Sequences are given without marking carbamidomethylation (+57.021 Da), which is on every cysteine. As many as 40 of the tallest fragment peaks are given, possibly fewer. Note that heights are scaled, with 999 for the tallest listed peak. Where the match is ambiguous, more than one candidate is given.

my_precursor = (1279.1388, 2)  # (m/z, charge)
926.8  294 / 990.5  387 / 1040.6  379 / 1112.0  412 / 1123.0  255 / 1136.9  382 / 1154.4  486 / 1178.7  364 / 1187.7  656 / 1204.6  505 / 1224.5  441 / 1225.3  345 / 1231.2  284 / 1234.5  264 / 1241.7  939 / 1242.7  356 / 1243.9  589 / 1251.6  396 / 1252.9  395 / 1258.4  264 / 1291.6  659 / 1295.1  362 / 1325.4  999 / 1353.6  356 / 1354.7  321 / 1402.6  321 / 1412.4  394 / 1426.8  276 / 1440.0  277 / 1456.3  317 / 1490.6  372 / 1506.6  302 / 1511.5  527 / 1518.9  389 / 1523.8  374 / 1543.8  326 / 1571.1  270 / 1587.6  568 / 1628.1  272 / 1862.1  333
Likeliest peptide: GEAGIVECAFVASQVTELPFFASK
Confidence: 60%
Other candidates: another sequence or form 40%
Peak labels:
926.8  294 unknown / 990.5  387 unknown / 1040.6  379 unknown / 1112.0  412 unknown / 1123.0  255 unknown / 1136.9  382 unknown / 1154.4  486 unknown / 1178.7  364 unknown / 1187.7  656 unknown / 1204.6  505 b12 / 1224.5  441 unknown / 1225.3  345 unknown / 1231.2  284 unknown / 1234.5  264 unknown / 1241.7  939 unknown / 1242.7  356 unknown / 1243.9  589 unknown / 1251.6  396 unknown / 1252.9  395 unknown / 1258.4  264 unknown / 1291.6  659 b13 / 1295.1  362 unknown / 1325.4  999 unknown / 1353.6  356 y12 / 1354.7  321 y12 13C / 1402.6  321 unknown / 1412.4  394 unknown / 1426.8  276 unknown / 1440.0  277 unknown / 1456.3  317 unknown / 1490.6  372 unknown / 1506.6  302 unknown / 1511.5  527 unknown / 1518.9  389 b15 / 1523.8  374 y14 / 1543.8  326 unknown / 1571.1  270 unknown / 1587.6  568 unknown / 1628.1  272 unknown / 1862.1  333 unknown

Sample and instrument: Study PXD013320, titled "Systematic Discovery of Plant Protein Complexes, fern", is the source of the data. organism=Ceratopteris richardii. Experimental condition: run type: fraction series; material: frond extract; extract: native extract, size exclusion chromatography. The proteins were cleaved with trypsin. The mass spectrometer used for acquisition was Orbitrap Fusion. MS2 resolution: low (0.5 m/z tolerance).